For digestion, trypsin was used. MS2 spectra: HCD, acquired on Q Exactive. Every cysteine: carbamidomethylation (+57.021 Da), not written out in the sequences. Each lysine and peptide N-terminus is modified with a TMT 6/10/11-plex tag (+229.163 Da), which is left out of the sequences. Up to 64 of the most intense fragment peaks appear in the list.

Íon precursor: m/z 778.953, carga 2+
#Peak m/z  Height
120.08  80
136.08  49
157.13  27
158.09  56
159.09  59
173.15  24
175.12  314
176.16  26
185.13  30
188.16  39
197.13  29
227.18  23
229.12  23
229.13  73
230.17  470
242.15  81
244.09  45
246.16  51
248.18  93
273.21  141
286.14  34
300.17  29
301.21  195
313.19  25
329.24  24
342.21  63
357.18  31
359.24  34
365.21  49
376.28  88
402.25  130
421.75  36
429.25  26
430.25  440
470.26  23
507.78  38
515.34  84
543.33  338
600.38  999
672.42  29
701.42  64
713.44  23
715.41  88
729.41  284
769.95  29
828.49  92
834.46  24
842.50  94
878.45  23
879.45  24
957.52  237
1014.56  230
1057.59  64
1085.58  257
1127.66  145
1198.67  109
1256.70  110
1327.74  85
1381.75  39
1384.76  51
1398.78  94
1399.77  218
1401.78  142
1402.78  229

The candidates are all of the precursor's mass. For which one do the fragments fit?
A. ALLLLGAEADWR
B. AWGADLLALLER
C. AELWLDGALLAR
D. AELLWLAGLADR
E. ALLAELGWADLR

Option C, AELWLDGALLAR. Matched b and y fragment ions: 3 for A, 3 for B, 16 for C, 9 for D and 3 for E.

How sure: 99%
Explained peaks:
175.12 → y1
246.16 → y2
359.24 → y3
600.38 → y6
715.41 → y7
828.49 → y8
1127.66 → y10
1256.70 → y11
301.21 → b1
430.25 → b2
543.33 → b3
729.41 → b4
842.50 → b5
957.52 → b6
1085.58 → b8
1198.67 → b9
158.09 → y1-NH3
229.13 → y2-NH3
342.21 → y3-NH3
273.21 → a1
402.25 → a2
515.34 → a3
701.42 → a4
1057.59 → a8
769.95 → precursor-H2O(2+)
157.13 → int(AL-CO)
185.13 → int(AL)
227.18 → int(LL)
229.12 → int(LD)
242.15 → int(GAL)
244.09 → int(DGA)
286.14 → int(LDG)
300.17 → int(LW)
357.18 → int(LDGA)
159.09 → imm W
230.17 → tag ion